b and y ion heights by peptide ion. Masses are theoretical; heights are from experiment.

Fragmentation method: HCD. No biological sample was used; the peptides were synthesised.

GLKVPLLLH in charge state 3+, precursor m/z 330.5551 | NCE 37
pk 156.077 999 (y1)
pk 398.276 388 (b4)
pk 269.161 194 (y2)
pk 382.245 64 (y3)
pk 299.208 61 (b3)
pk 495.329 52 (y4)
pk 171.113 24 (b2)
pk 248.168 12 (y4^2+)
pk 592.382 9 (y5)
pk 296.694 8 (y5^2+)

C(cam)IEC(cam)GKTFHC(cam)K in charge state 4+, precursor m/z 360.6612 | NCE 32
pk 307.143 999 (y2)
pk 444.202 621 (y3)
pk 692.318 472 (y5)
pk 519.236 275 (y8^2+)
pk 591.271 256 (y4)
pk 439.221 248 (y7^2+)
pk 147.113 237 (y1)
pk 222.605 149 (y3^2+)
pk 346.493 126 (y8^3+)
pk 583.758 115 (y9^2+)
pk 877.435 110 (y7)
pk 346.663 108 (y5^2+)
pk 274.122 80 (b2)
pk 296.139 78 (y4^2+)
pk 410.710 62 (y6^2+)
pk 403.165 53 (b3)
pk 820.413 33 (y6)
pk 293.150 27 (y7^3+)

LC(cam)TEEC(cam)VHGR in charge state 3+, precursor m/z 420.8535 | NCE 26
pk 494.219 999 (y8^2+)
pk 574.235 657 (y9^2+)
pk 274.122 188 (b2)
pk 369.199 185 (y3)
pk 757.341 181 (y6)
pk 232.140 139 (y2)
pk 379.174 123 (y6^2+)
pk 628.298 110 (y5)
pk 443.695 99 (y7^2+)
pk 886.384 79 (y7)
pk 468.268 72 (y4)
pk 175.119 41 (y1)
pk 314.653 36 (y5^2+)
pk 185.103 9 (y3^2+)

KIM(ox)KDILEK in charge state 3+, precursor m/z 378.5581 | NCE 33
pk 147.113 999 (y1)
pk 389.239 659 (y3)
pk 276.155 620 (y2)
pk 617.350 379 (y5)
pk 745.445 297 (y6)
pk 502.324 278 (y4)
pk 632.344 105 (b5)
pk 195.114 89 (b3^2+)
pk 316.675 87 (b5^2+)
pk 446.744 71 (y7^2+)
pk 517.317 61 (b4)
pk 373.217 58 (b6^2+)

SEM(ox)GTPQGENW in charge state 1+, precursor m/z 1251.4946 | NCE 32
pk 730.315 999 (y6)
pk 522.186 89 (b5)
pk 319.140 42 (y2)
pk 364.117 29 (b3)
pk 505.204 29 (y4)
pk 747.298 29 (b7)
pk 633.263 25 (y5)
pk 831.363 25 (y7)
pk 933.362 21 (b9)
pk 804.319 15 (b8)
pk 421.139 13 (b4)
pk 217.082 10 (b2)
pk 1047.405 9 (b10)

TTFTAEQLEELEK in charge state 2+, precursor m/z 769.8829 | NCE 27
pk 1088.547 999 (y9)
pk 1189.595 914 (y10)
pk 1017.510 829 (y8)
pk 1336.663 601 (y11)
pk 888.467 400 (y7)
pk 203.103 374 (b2)
pk 760.409 327 (y6)
pk 668.835 273 (y11^2+)
pk 647.325 260 (y5)
pk 518.282 206 (y4)
pk 389.239 136 (y3)
pk 451.219 124 (b4)
pk 147.113 110 (y1)
pk 276.155 104 (y2)
pk 350.171 82 (b3)
pk 522.256 52 (b5)
pk 651.298 51 (b6)
pk 595.301 48 (y10^2+)
pk 892.441 39 (b8)
pk 779.357 29 (b7)
pk 1150.526 18 (b10)
pk 719.359 14 (y12^2+)
pk 544.777 10 (y9^2+)

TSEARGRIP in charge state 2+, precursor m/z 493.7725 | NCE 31
pk 335.211 999 (y6^2+)
pk 379.699 903 (b7^2+)
pk 116.071 412 (y1)
pk 189.087 235 (b2)
pk 442.277 187 (y4)

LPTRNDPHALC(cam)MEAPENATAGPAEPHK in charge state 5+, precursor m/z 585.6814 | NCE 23
pk 440.218 999 (y13^3+)
pk 659.823 726 (y13^2+)
pk 768.358 392 (b13^2+)
pk 638.317 361 (b11^2+)
pk 803.877 340 (b14^2+)
pk 703.837 207 (b12^2+)
pk 695.341 159 (y14^2+)
pk 697.363 158 (b6)
pk 512.575 152 (b13^3+)
pk 425.880 109 (b11^3+)
pk 463.897 106 (y14^3+)
pk 339.682 90 (y6^2+)
pk 381.224 84 (y3)
pk 546.775 82 (y11^2+)
pk 368.193 74 (y7^2+)
pk 735.378 73 (y7)
pk 678.357 64 (y6)
pk 611.297 44 (y12^2+)
pk 454.235 43 (y9^2+)
pk 806.416 43 (y8)
pk 558.301 41 (b10^2+)
pk 536.254 36 (b14^3+)
pk 581.304 29 (y5)
pk 907.463 27 (y9)
pk 489.754 26 (y10^2+)
pk 403.711 25 (y8^2+)
pk 759.863 20 (y15^2+)
pk 501.759 17 (b9^2+)
pk 510.267 15 (y4)
pk 1092.543 13 (y11)
pk 147.113 12 (y1)
pk 673.312 10 (b18^3+)
pk 916.925 9 (b16^2+)
pk 978.500 8 (y10)
pk 469.560 8 (b12^3+)
pk 349.185 7 (b6^2+)
pk 506.911 7 (y15^3+)
pk 466.241 7 (b8^2+)
pk 1115.596 6 (b10)
pk 284.172 6 (y2)
pk 931.474 6 (b8)
pk 1002.512 4 (b9)
pk 364.853 4 (y11^3+)
pk 191.116 4 (y3^2+)
pk 825.383 4 (y16^2+)
pk 1009.465 3 (b18^2+)
pk 568.605 3 (b15^3+)
pk 1221.586 3 (y12)
pk 1172.544 3 (b22^2+)
pk 211.144 3 (b2)
pk 973.946 3 (b17^2+)
pk 649.633 2 (b17^3+)